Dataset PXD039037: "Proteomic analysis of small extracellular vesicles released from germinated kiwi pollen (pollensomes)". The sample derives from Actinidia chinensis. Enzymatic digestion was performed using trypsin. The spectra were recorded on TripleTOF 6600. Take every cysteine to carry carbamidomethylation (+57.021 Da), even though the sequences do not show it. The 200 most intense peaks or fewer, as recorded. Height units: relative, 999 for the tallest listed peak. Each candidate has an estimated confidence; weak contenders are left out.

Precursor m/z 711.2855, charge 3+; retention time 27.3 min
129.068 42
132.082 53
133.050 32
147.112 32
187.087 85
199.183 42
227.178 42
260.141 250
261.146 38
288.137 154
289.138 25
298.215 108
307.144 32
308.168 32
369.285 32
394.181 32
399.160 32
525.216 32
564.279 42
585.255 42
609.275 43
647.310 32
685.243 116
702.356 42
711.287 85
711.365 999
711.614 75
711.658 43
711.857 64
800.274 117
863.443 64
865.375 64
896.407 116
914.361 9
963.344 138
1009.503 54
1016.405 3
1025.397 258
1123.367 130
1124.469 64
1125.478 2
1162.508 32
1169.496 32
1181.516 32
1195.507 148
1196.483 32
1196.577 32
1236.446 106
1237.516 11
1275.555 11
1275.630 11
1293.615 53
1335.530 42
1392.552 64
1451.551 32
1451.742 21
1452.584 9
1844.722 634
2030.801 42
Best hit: TWSNNHGVLCYDCMSCK
Conf.: 99%
Modifications: only the fixed ones
Molecular formula: C87H130N26O29S4
Mass error: -1.6 ppm
Explained intensity: 46%
Bond coverage: 13 of 16
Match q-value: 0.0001
Protein match: Tetraspanin-8 like (CEY00_Acc21871, A0A2R6PRT6)
Species: Actinidia chinensis
Neutral mass: 2130.835 Da
Peak assignments: 147.112 y1; 307.144 y2; 394.181 y3; 525.216 y4; 685.243 y5; 800.274 y6; 963.344 y7; 1123.367 y8; 1236.446 y9; 1335.530 y10; 1392.552 y11; 1844.722 y15; 2030.801 y16; 288.137 b2; 896.407 b8; 1009.503 b9; 1169.496 b10; 585.255 b10²⁺; 914.361 y15-NH3²⁺; 260.141 a2; 711.287 p³⁺; 261.146 a2+i; 289.138 b2+i